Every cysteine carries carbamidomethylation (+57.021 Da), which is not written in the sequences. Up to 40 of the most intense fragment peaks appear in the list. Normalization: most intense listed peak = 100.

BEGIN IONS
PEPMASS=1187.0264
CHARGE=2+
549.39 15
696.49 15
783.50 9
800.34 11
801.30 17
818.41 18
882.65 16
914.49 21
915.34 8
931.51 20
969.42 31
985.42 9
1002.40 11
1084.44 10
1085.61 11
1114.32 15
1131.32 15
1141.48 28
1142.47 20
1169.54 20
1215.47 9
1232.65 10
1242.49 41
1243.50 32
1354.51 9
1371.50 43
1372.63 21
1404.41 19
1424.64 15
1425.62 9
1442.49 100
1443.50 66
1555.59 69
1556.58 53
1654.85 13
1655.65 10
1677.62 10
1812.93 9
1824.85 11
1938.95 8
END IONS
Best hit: MLNSDSAVIAETGDSWFNCQK, very strong
Modifications: only the fixed ones
Molecular formula: C100H153N27O36S2
Monoisotopic mass: 2372.0413 Da
Mass error: -1.3 ppm
Backbone bonds with an ion: 13 of 20
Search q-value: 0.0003
Neutral mass: 2372.038 Da
Peak annotations:
y(4) 549.39
y(5) 696.49
b(8)-H2O 800.34
b(8)-NH3 801.30
b(8) 818.41
y(6) 882.65
b(9)-NH3 914.49
b(9)-NH3 13C 915.34
b(9) 931.51
y(7) 969.42
b(10)-NH3 985.42
b(10) 1002.40
y(8) 1084.44
b(11) 1131.32
y(9) 1141.48
y(9) 13C 1142.47
b(12)-NH3 1215.47
b(12) 1232.65
y(10) 1242.49
y(10) 13C 1243.50
y(11)-NH3 1354.51
y(11) 1371.50
y(11) 13C 1372.63
b(14) 1404.41
y(12)-H2O 1424.64
y(12)-H2O 13C 1425.62
y(12) 1442.49
y(12) 13C 1443.50
y(13) 1555.59
y(13) 13C 1556.58
y(14) 1654.85
b(16) 1677.62
y(16) 1812.93
b(17) 1824.85
b(18) 1938.95

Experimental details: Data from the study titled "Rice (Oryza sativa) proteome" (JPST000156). Organism: Oryza sativa. Experimental condition: material: undifferentiated cultured cells; extract: tryptic digest. The proteins had been digested by trypsin. The peptides were measured on LTQ Orbitrap. Expect fragment mass errors of up to 0.5 m/z.